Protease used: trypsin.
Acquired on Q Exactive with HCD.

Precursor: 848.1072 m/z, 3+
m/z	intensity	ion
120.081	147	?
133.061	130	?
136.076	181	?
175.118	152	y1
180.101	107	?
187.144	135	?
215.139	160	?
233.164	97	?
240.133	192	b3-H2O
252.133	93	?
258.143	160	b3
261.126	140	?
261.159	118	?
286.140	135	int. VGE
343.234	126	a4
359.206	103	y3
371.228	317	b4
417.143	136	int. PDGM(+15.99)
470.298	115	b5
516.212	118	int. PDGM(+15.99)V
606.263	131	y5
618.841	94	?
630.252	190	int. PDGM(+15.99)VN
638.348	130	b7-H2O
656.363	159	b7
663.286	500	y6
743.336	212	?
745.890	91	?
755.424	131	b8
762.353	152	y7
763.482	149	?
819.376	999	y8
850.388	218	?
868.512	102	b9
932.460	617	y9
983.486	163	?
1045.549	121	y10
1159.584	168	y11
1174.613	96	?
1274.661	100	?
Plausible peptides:
  VSALVGEVLPDGM(+15.99)VNIIGVGSC(+57.02)PSR (high)
Mods: oxidation on M13 and carbamidomethylation on C22
Elemental formula: C108H184N30O36S2
Calculated monoisotopic mass: 2541.2931 Da
Matched intensity: 67%
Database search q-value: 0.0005
Residues whose order the peaks leave open: V1-A3, G6-E7, P10-V14, S21-C22, P23-S24